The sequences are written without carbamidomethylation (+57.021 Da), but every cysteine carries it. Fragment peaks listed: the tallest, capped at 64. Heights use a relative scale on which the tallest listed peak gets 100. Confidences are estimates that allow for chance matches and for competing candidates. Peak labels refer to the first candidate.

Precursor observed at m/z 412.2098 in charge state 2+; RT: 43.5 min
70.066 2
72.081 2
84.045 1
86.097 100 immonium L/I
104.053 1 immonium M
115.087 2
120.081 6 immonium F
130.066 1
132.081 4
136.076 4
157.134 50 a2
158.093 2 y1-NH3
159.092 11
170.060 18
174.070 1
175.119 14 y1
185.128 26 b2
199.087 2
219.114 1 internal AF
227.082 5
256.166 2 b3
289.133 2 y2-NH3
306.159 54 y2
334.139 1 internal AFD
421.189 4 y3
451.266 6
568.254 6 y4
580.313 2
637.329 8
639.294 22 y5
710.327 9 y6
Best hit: LAAFDMR
Confidence: almost certain, 99%
Calculated mass: 822.4058 Da
Mass error: -0.9 ppm
Cleavages seen: 6 of 6
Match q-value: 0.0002
Neutral mass: 822.405 Da

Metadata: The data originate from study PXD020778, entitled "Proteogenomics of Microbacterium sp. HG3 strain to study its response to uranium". The origin of the sample is Microbacterium sp. Sample details: strain: HG3. The digest was prepared with trypsin. MS instrument: Q Exactive HF.